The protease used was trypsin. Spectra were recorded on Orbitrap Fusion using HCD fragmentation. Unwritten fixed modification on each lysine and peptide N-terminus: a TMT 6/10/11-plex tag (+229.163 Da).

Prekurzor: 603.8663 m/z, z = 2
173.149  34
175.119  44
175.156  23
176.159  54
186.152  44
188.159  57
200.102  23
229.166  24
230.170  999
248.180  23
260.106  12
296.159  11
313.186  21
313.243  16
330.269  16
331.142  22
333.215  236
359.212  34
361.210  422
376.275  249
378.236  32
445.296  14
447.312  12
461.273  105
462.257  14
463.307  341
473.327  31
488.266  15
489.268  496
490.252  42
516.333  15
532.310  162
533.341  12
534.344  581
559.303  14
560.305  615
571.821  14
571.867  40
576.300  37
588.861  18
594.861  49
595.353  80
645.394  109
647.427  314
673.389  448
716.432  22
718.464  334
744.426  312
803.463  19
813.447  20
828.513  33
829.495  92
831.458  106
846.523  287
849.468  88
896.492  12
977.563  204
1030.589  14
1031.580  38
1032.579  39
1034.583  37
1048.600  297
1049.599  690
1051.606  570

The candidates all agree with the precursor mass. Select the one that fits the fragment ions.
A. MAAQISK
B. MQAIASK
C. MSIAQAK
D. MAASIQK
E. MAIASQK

MQAIASK, option B.

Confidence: secure
Assignments: 230.17 is intact tag; 560.31 is b3; 534.34 is y3; 489.27 is b2; 673.39 is b4; 361.21 is b1; 463.31 is y2; 718.46 is y5; 647.43 is y4; 744.43 is b5; 846.52 is y6; 376.28 is y1; 333.22 is a1; 532.31 is a3; 645.39 is a4; 831.46 is b6; 461.27 is a2; 829.50 is y6-NH3; 595.35 is precursor-NH3++; 594.86 is precursor-H2O++; 828.51 is y6-H2O; 200.10 is internal-QA; 716.43 is a5; 313.19 is internal-QAI; 813.45 is b6-H2O; 803.46 is a6; 516.33 is y3-H2O; 445.30 is y2-H2O